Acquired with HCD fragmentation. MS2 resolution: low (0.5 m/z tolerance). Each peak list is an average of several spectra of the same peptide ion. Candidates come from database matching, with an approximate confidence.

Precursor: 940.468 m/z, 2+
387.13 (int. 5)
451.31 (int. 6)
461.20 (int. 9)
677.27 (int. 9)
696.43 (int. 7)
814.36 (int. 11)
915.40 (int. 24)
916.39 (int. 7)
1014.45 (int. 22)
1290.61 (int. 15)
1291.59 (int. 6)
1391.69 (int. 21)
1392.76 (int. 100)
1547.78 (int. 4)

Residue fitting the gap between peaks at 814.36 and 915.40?
A difference of 101.04 is observed; it matches threonine (T), residue mass 101.05.

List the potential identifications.
GQFGVTYLVTHSETGQR (0.99)

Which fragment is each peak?
461.20 y4, 677.27 y6, 814.36 y7, 915.40 y8, 1014.45 y9, 1391.69 y12, 696.43 y12^2, 1547.78 y14, 1290.61 y11 or b12, 916.39 y8 M+1